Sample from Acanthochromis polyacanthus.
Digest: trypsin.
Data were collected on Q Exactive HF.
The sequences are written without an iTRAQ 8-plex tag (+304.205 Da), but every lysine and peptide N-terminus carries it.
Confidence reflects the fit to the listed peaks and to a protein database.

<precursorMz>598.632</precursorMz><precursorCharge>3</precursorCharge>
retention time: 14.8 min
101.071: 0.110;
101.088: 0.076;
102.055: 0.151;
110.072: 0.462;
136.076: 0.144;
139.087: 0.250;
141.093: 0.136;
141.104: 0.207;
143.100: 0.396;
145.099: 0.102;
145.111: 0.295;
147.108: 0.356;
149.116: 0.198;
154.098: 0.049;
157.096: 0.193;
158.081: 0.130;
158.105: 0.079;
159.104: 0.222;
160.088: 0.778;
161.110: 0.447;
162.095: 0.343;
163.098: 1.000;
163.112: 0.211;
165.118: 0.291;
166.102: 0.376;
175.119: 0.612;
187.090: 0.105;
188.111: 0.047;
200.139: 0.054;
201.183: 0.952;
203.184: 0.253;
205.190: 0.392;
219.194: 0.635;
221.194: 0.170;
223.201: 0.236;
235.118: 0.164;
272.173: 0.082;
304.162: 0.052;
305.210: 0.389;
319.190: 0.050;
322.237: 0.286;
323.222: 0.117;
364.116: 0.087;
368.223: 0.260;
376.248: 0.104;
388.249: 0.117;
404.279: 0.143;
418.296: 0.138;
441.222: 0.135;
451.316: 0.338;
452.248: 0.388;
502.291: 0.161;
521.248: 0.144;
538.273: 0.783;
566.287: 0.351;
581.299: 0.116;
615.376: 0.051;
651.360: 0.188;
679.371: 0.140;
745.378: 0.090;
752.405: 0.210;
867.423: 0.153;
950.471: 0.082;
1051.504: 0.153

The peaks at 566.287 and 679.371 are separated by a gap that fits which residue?
Subtraction gives 113.084, which matches the residue mass of leucine or isoleucine (L/I) (113.084).

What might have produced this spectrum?
M(ox)NITM(ox)DTLPHER (confidence 99%)

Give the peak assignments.
y1 175.12, y2 304.16, y3 441.22, y4 538.27, y5 651.36, y6 752.41, y7 867.42, b1 452.25, b2 566.29, b3 679.37, y4-NH3 521.25, y8-CH4SO 950.47, b2-CH4SO 502.29, b3-CH4SO 615.38, internal-TM(ox)D 364.12, immonium E 102.06, immonium H 110.07, whole tag 305.21

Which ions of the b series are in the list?
b1, b2 and b3.

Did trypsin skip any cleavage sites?
No site was missed.

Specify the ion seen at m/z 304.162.
m/z 304.162, ion y2, the last 2 residues (ER), charge 1+.

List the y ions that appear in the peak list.
y1, y2, y3, y4, y5, y6 and y7.